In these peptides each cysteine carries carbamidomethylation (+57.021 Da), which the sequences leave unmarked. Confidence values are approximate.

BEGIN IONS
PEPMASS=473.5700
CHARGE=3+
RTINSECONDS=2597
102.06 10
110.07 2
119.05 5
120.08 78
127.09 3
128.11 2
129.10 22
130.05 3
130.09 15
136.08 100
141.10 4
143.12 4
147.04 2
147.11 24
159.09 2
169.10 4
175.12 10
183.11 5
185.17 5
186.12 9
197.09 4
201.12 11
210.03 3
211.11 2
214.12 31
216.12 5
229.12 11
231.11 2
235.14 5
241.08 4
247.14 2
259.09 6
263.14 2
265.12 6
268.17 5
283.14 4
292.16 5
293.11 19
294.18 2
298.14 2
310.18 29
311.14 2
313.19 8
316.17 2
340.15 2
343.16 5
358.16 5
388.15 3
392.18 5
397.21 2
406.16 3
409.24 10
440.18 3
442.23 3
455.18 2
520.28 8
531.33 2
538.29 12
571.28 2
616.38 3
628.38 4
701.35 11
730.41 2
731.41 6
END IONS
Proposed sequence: VNVEEFYEVYK (prob. 90%)
Elemental formula: C67H95N13O21
Theoretical neutral mass: 1417.6765 Da
Mass error: +8.2 ppm
Bond coverage: 9 of 10
Source protein: Nucleoside diphosphate kinase homolog 7 (NME7, Q9Y5B8)
Location: 279-289
Taxon: Homo sapiens
Neutral mass: 1417.688 Da
Fragment ions:
mz,ion
102.06,immonium E
120.08,immonium F
129.10,y1-H2O
130.09,y1-NH3
136.08,immonium Y
147.11,y1
186.12,a2
197.09,b2-NH3
201.12,internal VE-CO
211.11,internal VE-H2O
214.12,b2
229.12,internal VE
235.14,internal VY-CO
241.08,internal EE-H2O
259.09,internal EE
263.14,internal VY
265.12,internal YE-CO
283.14,internal FY-CO
292.16,y2-H2O
293.11,internal YE
310.18,y2
311.14,internal FY
313.19,b3
340.15,internal VEE-H2O
343.16,internal NVE
358.16,internal VEE
388.15,internal EEF-H2O
392.18,internal YEV
406.16,internal EEF
409.24,y3
440.18,internal EFY
442.23,b4
520.28,y4-H2O
538.29,y4
571.28,b5
701.35,y5

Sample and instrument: Origin (species): Homo sapiens. Sample details: material: ejaculated spermatozoa. For digestion, trypsin was used. Frag. method: HCD.